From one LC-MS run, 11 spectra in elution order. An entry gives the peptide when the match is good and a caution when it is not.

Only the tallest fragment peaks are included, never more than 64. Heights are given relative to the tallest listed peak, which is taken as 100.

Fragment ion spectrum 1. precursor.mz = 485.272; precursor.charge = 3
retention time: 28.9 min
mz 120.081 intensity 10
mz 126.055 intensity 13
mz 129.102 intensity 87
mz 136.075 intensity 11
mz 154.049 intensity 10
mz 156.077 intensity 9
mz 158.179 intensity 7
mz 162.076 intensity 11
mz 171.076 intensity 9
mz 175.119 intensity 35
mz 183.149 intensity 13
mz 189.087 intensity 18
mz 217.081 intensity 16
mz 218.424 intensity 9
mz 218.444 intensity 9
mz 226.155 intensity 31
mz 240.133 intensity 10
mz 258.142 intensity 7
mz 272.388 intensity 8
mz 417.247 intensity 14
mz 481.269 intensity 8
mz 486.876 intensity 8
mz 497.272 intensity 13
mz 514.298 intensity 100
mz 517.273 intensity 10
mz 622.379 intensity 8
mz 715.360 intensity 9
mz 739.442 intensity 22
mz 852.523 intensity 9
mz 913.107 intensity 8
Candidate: SEEKGLAPKPLER
Estimated probability: 90%
Elemental formula: C63H108N18O21
Backbone bonds with an ion: 5 of 12
Specificity: one end was not made by the enzyme
Residues the ladder does not order: S1-E2, E3-A7, P8-K9, L11-E12
Marked peaks:
y_1 175.119
a_2 189.087
b_2 217.081
internal-PK 226.155
internal-EK-H2O 240.133
internal-EK 258.142
y_3 417.247
y_4-NH3 497.272
y_4 514.298
b_7 715.360
y_6 739.442

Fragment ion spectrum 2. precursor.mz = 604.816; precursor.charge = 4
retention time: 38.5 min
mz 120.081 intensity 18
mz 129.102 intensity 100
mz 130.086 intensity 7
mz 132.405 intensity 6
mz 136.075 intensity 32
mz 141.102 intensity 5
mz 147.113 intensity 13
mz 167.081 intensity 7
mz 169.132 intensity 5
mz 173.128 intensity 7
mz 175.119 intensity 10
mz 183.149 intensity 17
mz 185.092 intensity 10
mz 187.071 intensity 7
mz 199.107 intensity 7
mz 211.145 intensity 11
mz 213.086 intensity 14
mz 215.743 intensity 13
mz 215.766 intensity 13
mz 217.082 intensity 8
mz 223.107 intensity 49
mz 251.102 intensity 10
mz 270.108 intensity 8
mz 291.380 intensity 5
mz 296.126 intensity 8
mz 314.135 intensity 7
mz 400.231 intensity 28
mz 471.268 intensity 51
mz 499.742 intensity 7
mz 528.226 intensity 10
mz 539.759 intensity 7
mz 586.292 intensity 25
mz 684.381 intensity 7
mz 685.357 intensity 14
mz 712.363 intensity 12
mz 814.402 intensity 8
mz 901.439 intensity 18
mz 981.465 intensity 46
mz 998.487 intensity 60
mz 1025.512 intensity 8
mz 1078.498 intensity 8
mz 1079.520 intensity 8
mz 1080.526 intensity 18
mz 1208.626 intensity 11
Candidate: IPPERETVGPDVKPSEVDAPAGR
Estimated probability: 90%
Elemental formula: C104H170N30O36
Backbone bonds with an ion: 9 of 22
Specificity: one end was not made by the enzyme
Residues the ladder does not order: I1-P2, P3-K13, P20-G22
Marked peaks:
internal-PS-H2O 167.081
y_1 175.119
a_2 183.149
internal-PS 185.092
internal-DA 187.071
b_2 211.145
internal-PD 213.086
internal-SE 217.082
internal-GPD 270.108
internal-PSE-H2O 296.126
internal-PSE 314.135
y_4 400.231
y_5 471.268
y_10^2 499.742
internal-PSEVD 528.226
y_6 586.292
y_7 685.357
internal-PERETV 712.363
y_8 814.402
y_9 901.439
y_10-NH3 981.465
y_10 998.487
y_12-NH3 1208.626

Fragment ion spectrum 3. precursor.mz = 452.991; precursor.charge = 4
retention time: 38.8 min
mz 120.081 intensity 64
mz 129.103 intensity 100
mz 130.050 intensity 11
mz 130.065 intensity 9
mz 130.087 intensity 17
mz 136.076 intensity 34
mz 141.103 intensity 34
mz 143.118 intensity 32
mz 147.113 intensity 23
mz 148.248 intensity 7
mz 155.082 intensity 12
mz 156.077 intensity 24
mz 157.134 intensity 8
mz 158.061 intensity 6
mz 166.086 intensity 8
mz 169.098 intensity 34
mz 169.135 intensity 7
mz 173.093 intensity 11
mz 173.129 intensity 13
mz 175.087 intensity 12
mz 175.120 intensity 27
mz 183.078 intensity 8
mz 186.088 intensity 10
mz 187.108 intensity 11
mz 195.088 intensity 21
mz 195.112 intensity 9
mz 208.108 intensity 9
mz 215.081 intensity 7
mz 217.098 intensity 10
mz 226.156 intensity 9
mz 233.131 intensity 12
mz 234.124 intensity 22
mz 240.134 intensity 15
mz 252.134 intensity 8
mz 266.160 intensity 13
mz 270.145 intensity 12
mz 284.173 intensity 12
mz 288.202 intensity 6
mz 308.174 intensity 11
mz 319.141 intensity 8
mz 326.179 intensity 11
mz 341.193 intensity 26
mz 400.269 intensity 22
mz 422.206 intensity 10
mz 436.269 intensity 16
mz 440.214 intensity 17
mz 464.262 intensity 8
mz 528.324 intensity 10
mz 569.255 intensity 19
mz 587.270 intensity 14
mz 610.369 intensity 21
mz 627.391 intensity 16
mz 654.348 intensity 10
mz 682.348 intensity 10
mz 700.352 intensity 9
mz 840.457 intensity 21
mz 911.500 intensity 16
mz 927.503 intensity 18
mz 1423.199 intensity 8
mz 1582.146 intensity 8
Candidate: EAKEEITPATEGVLGHK
Estimated probability: 99%
Elemental formula: C78H129N21O28
Backbone bonds with an ion: 8 of 16
Specificity: one end was not made by the enzyme
Residues the ladder does not order: E1-E5, T7-P8, T10-E11, G12-L14
Marked peaks:
y_1-H2O 129.103
y_1-NH3 130.087
y_1 147.113
a_2 173.093
b_2-H2O 183.078
internal-TPA-H2O 252.134
y_2-H2O 266.160
internal-TPA 270.145
y_2 284.173
internal-LGH 308.174
y_3 341.193
y_4-H2O 436.269
b_4-H2O 440.214
b_5-H2O 569.255
b_5 587.270
y_6 610.369
b_6-H2O 682.348
b_6 700.352
y_8 840.457
y_9 911.500

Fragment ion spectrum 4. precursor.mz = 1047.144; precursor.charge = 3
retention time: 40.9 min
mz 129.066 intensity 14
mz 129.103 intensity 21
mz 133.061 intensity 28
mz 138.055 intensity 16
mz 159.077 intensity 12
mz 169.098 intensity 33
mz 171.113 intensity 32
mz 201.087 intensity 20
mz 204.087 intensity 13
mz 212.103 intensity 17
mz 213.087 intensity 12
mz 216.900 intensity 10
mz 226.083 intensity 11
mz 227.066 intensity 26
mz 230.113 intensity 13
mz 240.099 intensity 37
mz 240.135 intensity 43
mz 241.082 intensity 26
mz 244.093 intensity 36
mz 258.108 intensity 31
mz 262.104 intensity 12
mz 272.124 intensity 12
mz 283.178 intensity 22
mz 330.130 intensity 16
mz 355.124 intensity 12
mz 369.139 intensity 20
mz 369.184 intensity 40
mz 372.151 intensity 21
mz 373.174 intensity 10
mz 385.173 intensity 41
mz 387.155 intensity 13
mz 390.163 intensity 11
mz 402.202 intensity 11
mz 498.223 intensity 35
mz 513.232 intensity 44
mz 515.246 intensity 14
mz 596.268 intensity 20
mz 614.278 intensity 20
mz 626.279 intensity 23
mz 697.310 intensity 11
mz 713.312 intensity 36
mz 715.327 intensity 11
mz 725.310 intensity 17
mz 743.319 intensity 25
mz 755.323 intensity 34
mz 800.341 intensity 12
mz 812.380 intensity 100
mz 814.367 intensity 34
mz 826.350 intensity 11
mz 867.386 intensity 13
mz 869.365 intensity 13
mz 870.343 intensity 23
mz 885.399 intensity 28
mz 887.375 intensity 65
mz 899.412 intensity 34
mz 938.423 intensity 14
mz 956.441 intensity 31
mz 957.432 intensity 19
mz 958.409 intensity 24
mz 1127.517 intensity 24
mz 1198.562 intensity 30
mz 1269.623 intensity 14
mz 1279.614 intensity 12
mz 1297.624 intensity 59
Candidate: VAIDSPGKEDDAVPTGEQTEAAAPAAEEQEN
Estimated probability: 90%
Elemental formula: C129H203N35O56
Backbone bonds with an ion: 9 of 30
Specificity: one end was not made by the enzyme
Residues the ladder does not order: V1-A2, I3-D11, P14-A22, P24-E28
Marked peaks:
y_1 133.061
b_2 171.113
internal-AAP 240.135
y_2-H2O 244.093
y_2 262.104
internal-EAA 272.124
internal-PGK 283.178
internal-AEE 330.130
internal-EEQ-H2O 369.139
y_3-H2O 372.151
internal-KED 373.174
internal-PTGE 385.173
internal-EEQ 387.155
y_3 390.163
internal-PAAEE 498.223
internal-PTGEQ 513.232
internal-PTGEQT 614.278
internal-PAAEEQ 626.279
y_8-H2O 869.365
y_8-NH3 870.343
y_8 887.375
y_9 958.409
b_11 1127.517
b_12 1198.562
b_13-H2O 1279.614
b_13 1297.624

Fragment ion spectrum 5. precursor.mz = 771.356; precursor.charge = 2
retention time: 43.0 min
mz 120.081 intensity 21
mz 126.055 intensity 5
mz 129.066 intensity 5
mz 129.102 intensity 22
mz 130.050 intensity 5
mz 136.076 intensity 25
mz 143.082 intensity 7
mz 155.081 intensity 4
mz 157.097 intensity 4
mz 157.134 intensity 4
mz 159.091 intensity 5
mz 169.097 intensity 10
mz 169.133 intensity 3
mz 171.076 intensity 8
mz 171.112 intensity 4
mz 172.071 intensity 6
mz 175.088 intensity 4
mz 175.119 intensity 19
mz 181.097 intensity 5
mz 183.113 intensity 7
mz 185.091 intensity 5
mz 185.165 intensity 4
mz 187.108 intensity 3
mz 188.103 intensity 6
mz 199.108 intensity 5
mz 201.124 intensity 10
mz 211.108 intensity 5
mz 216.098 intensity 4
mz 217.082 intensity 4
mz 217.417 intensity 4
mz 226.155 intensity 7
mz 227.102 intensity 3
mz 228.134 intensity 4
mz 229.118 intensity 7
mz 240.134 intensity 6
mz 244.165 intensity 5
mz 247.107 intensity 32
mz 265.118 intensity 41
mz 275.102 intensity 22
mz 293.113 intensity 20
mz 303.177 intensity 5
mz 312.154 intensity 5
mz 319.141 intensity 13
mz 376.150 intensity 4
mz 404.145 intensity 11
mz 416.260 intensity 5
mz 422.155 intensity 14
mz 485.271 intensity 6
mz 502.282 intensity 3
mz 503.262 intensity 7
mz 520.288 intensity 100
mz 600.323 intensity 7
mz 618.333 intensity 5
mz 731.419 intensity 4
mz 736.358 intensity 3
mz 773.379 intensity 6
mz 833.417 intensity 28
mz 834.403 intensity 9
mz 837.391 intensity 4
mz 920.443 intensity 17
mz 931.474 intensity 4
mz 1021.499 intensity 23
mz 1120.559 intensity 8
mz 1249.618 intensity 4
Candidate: EYEVTSPTDPTFR
Estimated probability: 99%
Elemental formula: C68H100N16O25
Backbone bonds with an ion: 8 of 12
Specificity: one end was not made by the enzyme
Residues the ladder does not order: E1-Y2, T8-D9, P10-F12
Marked peaks:
F immonium 120.081
Y immonium 136.076
internal-SP-CO 157.097
internal-PT-CO 171.112
y_1 175.119
internal-PT-H2O 181.097
internal-VT-H2O 183.113
internal-SP 185.091
internal-PT 199.108
internal-VT 201.124
internal-EV-H2O 211.108
internal-TD 217.082
internal-EV 229.118
a_2 265.118
b_2-H2O 275.102
b_2 293.113
b_3-H2O 404.145
b_3 422.155
y_4-H2O 502.282
y_4-NH3 503.262
y_4 520.288
y_6 736.358
y_7 833.417
y_8 920.443
y_9 1021.499
y_10 1120.559
y_11 1249.618

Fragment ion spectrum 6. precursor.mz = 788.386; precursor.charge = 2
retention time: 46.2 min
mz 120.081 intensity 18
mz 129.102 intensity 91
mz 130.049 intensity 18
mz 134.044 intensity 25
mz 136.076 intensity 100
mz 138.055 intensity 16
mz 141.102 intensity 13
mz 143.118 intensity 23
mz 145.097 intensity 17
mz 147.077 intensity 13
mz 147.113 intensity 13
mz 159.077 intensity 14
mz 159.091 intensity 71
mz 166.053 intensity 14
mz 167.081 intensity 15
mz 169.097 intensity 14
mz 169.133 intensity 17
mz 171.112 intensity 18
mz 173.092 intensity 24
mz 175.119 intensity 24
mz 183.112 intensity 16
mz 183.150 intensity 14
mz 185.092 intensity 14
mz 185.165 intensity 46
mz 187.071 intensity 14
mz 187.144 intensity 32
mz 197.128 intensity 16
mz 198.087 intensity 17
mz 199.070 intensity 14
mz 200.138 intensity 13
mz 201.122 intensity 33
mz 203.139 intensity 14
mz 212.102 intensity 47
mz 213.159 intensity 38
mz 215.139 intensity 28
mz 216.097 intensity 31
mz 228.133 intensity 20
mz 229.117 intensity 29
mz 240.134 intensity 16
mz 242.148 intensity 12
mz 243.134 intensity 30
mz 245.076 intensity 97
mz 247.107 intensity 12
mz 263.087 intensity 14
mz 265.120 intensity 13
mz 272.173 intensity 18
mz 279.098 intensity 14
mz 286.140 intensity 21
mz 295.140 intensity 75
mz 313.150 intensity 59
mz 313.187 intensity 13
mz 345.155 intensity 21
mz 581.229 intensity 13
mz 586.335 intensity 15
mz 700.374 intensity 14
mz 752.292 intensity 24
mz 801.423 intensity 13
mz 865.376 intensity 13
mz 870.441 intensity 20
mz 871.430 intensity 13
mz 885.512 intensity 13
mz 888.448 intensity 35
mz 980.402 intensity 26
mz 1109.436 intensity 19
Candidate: TGWKLNTSPNTIED
Estimated probability: 99%
Elemental formula: C68H106N18O25
Backbone bonds with an ion: 8 of 13
Specificity: one end was not made by the enzyme
Residues the ladder does not order: T1-G2, K4-L5, P9-I12
Marked peaks:
y_1 134.044
b_2 159.077
W immonium 159.091
y_2-H2O 245.076
y_2 263.087
internal-TSP 286.140
internal-PNT-H2O 295.140
internal-PNT 313.150
b_3 345.155
b_5 586.335
b_6 700.374
b_7 801.423
b_8-H2O 870.441
b_8-NH3 871.430
b_8 888.448

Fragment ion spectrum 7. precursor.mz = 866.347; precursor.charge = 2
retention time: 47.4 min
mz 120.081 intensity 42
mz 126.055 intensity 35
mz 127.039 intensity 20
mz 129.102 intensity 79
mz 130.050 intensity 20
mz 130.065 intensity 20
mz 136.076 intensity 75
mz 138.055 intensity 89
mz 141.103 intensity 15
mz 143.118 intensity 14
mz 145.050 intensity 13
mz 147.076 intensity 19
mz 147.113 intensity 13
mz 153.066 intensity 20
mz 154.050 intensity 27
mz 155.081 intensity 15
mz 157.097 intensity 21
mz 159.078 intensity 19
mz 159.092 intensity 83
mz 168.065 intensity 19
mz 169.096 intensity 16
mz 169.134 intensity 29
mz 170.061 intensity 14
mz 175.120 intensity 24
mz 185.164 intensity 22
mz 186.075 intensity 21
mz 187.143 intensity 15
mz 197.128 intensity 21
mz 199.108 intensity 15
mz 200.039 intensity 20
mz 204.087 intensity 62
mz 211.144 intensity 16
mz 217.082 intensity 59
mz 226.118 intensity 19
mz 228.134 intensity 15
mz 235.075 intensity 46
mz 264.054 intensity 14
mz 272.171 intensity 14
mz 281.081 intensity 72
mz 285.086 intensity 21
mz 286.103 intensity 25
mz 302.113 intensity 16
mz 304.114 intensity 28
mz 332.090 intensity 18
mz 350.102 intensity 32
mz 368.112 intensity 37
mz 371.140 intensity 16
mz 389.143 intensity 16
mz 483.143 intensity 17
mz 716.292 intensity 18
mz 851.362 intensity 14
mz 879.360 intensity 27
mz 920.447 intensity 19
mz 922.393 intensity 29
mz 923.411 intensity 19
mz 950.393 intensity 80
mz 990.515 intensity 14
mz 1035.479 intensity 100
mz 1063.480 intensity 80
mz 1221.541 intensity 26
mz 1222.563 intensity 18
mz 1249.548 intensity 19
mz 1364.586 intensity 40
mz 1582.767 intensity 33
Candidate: DNTDRNYAIWDSM(ox)D
Estimated probability: 98%
Elemental formula: C71H102N20O29S
Backbone bonds with an ion: 7 of 13
Specificity: one end was not made by the enzyme
Residues the ladder does not order: D1-N6, M13-D14
Marked peaks:
Y immonium 136.076
W immonium 159.092
y_2-CH4SO 217.082
y_2 281.081
y_3-CH4SO 304.114
y_3-H2O 350.102
y_3 368.112
internal-WDS 389.143
y_4 483.143
b_6 716.292
a_7 851.362
b_7 879.360
b_8 950.393
a_9 1035.479
b_9 1063.480
b_10 1249.548
b_11 1364.586

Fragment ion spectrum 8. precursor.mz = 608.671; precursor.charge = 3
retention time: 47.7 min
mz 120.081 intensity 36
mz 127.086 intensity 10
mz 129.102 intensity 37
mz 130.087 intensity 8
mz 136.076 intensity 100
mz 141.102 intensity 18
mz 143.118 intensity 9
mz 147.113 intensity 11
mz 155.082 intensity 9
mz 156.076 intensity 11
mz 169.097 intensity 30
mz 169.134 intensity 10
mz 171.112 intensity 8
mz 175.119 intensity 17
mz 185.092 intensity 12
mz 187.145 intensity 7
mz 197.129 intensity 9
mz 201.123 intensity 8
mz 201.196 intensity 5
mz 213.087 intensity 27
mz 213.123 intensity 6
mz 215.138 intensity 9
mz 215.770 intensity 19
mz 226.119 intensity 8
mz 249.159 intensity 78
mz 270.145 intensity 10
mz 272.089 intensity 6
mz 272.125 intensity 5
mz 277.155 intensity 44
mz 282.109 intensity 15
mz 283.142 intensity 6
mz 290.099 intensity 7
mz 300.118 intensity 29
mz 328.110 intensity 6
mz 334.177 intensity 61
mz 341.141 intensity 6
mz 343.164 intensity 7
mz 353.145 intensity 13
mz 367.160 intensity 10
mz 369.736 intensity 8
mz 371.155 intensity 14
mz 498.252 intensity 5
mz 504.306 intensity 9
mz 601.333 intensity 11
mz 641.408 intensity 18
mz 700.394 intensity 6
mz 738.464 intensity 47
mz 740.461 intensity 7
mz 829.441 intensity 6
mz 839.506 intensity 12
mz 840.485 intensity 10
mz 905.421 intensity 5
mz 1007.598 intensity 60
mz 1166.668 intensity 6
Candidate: YLGLPDSAPATPPKQLR
Estimated probability: 45%
Could also be: YIGLPDSAPATPPKQLR, probability 45%
Marked peaks under the best match:
Y immonium 136.076
internal-AP-CO 141.102
internal-LG-CO 143.118
internal-AP 169.097
internal-LG 171.112
y_1 175.119
internal-PD-CO 185.092
internal-PD 213.087
a_2 249.159
internal-PAT 270.145
b_2 277.155
internal-PDS-H2O 282.109
internal-PDS 300.118
b_3 334.177
y_6^2 369.736
internal-PDSA 371.155
y_9^2 504.306
y_5 641.408
y_6 738.464
y_7 839.506
y_9 1007.598

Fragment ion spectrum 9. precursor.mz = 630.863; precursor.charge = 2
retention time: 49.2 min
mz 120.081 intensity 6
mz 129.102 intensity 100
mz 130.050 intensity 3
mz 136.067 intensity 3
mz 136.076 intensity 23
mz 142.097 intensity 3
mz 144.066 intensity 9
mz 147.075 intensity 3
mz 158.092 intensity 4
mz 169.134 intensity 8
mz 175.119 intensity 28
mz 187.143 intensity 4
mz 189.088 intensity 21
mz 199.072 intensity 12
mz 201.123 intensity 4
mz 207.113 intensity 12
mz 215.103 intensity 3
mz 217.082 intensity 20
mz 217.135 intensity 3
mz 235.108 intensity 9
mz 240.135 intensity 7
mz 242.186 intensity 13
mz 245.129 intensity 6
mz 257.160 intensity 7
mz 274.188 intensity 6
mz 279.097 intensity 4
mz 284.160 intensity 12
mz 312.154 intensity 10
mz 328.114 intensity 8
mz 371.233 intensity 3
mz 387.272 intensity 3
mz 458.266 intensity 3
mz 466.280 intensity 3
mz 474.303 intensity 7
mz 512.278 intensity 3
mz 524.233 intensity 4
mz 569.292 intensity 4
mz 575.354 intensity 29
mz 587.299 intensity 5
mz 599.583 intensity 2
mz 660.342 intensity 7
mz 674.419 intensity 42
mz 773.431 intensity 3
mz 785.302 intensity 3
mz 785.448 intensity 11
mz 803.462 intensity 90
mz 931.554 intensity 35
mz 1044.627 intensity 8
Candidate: DTLKEVTSLVR
Estimated probability: 99%
Elemental formula: C54H97N15O19
Backbone bonds with an ion: 9 of 10
Specificity: one end was not made by the enzyme
Residues the ladder does not order: D1-T2
Marked peaks:
y_1-NH3 158.092
y_1 175.119
a_2 189.088
b_2-H2O 199.072
internal-VT 201.123
b_2 217.082
internal-LK 242.186
y_2-NH3 257.160
y_2 274.188
b_3-H2O 312.154
y_3 387.272
b_4 458.266
y_8^2 466.280
y_4 474.303
b_5-H2O 569.292
y_5 575.354
b_5 587.299
y_6 674.419
y_7-H2O 785.448
y_7 803.462
y_8 931.554
y_9 1044.627

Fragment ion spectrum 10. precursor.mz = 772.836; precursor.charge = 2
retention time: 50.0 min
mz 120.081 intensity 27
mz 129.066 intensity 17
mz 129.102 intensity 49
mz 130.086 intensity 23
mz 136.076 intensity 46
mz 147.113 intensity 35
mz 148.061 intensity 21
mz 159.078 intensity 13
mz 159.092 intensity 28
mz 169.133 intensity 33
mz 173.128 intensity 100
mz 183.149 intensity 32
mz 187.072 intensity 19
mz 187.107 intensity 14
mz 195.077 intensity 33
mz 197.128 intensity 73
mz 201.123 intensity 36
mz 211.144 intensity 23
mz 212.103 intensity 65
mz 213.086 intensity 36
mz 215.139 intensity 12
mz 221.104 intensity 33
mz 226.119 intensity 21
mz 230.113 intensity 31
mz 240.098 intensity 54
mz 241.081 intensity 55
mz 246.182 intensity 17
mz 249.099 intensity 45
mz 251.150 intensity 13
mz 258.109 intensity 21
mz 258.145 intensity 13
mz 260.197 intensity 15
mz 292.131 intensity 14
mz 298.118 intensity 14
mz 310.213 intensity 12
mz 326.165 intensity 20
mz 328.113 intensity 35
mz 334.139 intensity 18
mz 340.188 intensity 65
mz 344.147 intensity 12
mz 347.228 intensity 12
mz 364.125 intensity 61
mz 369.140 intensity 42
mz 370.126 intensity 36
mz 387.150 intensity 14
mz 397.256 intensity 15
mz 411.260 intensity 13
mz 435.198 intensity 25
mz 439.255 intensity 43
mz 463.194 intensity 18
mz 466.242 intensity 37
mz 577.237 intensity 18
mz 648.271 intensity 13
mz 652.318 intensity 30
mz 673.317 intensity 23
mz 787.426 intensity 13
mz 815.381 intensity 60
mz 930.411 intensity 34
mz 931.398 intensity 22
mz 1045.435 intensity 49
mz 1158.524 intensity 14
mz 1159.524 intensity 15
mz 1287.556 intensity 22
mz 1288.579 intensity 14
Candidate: QEEIDDYWRQY
Estimated probability: 99%
Elemental formula: C69H93N17O24
Backbone bonds with an ion: 7 of 10
Specificity: one end was not made by the enzyme
Residues the ladder does not order: Q1-E2, R9-Y11
Marked peaks:
Y immonium 136.076
W immonium 159.092
a_2 230.113
b_2-H2O 240.098
b_2-NH3 241.081
b_2 258.109
y_2-H2O 292.131
internal-IDD 344.147
b_3-H2O 369.140
b_3-NH3 370.126
b_3 387.150
y_3 466.242
y_4 652.318
y_5 815.381
y_6 930.411
y_7 1045.435
y_8 1158.524
y_8 isotope 1159.524
y_9 1287.556

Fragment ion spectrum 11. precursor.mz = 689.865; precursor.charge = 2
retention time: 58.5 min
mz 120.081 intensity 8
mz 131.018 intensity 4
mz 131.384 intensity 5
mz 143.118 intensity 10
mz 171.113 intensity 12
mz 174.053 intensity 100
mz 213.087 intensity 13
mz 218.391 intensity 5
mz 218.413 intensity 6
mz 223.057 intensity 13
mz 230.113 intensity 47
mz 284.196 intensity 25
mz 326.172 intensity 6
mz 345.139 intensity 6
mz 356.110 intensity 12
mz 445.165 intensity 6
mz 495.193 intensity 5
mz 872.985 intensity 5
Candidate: GLLIPDLSQPDPN
Estimated probability: 85%
Elemental formula: C61H99N15O21
Backbone bonds with an ion: 4 of 12
Specificity: one end was not made by the enzyme
Residues the ladder does not order: G1-L2, I4-P10, P12-N13
Marked peaks:
a_2 143.118
b_2 171.113
y_2-NH3 213.087
y_2 230.113
b_3 284.196
internal-IPD 326.172
y_3 345.139

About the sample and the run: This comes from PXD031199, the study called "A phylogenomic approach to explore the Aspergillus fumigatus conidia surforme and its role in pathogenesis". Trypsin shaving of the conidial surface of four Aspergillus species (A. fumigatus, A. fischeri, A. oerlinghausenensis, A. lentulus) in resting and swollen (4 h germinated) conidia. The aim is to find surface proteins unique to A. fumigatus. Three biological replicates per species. Sample conditions: material: conidial surface peptides (trypsin shaving); medium: potato dextrose agar. Peptides were generated by digestion with trypsin. Spectra from Q Exactive HF.